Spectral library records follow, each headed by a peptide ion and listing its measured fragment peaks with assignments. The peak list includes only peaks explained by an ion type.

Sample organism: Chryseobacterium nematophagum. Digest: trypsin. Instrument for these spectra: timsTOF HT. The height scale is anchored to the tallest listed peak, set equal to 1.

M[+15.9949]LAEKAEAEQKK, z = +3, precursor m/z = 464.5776
```text
#1 1131.602; 1.000 = y10
#2 803.427; 0.412 = y7
#3 603.345; 0.405 = y5
#4 732.388; 0.316 = y6
#5 931.518; 0.296 = y8
#6 622.844; 0.246 = y11^2+
#7 1060.568; 0.157 = y9
#8 1042.557; 0.156 = y9-H2O
#9 403.264; 0.112 = y3
#10 532.309; 0.085 = y4
#11 571.289; 0.081 = b5-H2O
#12 785.414; 0.069 = y7-H2O
#13 913.497; 0.066 = y8-H2O
#14 233.131; 0.057 = a2
```
Estimated probability: 0.99

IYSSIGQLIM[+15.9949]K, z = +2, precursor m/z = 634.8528
```text
#1 992.544; 1.000 = y9
#2 705.395; 0.991 = y6
#3 641.399; 0.251 = y6-CH4SO
#4 249.161; 0.193 = a2
#5 818.484; 0.129 = y7
#6 569.301; 0.110 = y10-H2O^2+
#7 974.526; 0.108 = y9-H2O
#8 905.513; 0.103 = y8
#9 520.325; 0.099 = y4
```
Estimated probability: 0.99